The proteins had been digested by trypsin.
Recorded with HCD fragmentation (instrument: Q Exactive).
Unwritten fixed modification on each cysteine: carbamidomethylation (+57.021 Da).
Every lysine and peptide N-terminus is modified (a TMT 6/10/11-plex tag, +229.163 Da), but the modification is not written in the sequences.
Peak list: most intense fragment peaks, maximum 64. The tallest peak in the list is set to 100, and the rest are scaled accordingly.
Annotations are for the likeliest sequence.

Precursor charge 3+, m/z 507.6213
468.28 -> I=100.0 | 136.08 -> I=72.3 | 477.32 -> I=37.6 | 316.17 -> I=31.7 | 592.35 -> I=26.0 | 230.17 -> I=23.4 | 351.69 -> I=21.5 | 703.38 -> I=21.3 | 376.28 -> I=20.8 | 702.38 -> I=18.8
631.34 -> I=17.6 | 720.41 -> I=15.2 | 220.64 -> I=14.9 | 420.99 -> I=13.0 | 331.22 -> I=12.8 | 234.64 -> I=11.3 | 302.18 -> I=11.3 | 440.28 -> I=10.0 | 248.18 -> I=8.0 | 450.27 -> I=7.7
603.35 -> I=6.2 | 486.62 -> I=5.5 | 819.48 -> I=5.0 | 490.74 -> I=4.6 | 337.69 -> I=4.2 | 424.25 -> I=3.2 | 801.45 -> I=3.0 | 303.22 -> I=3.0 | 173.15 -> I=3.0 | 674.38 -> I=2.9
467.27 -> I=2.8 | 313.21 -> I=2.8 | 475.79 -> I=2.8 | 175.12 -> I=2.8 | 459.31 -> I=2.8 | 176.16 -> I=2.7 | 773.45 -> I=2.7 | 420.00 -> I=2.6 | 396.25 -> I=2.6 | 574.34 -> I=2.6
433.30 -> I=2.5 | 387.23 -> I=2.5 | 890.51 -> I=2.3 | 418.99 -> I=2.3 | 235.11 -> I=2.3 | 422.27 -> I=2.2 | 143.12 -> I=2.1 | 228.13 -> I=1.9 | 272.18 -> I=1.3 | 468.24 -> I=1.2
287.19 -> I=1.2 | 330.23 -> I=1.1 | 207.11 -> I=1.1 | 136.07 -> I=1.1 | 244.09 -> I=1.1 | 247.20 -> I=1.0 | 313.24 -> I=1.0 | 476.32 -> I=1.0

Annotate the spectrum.
imm(Y) 136.08, YA-CO internal 207.11, VQ internal 228.13, cleaved tag 230.17, b_2(2+) 234.64, YA internal 235.11, QD internal 244.09, a_1 303.22, b_3(2+) 316.17, b_1 331.22, b_4(2+) 351.69, y_1 376.28, a_2 440.28, b_2-H2O 450.27, y_2-H2O 459.31, b_2 468.28, y_2 477.32, y_3-H2O 574.34, y_3 592.35, a_3 603.35, b_3 631.34, a_4 674.38, b_4 702.38, y_4-NH3 703.38, y_4 720.41, a_5 773.45, b_5 801.45, y_5 819.48, y_6 890.51

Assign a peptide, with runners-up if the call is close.
THYAVQDTK, very strong

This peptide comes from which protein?
Phospholipid-transporting ATPase IH (ATP11A, P98196), residues 191 to 199.

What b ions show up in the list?
b1, b2, b3, b4 and b5.

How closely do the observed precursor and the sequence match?
Calculated m/z: 507.6206; error: +1.3 ppm.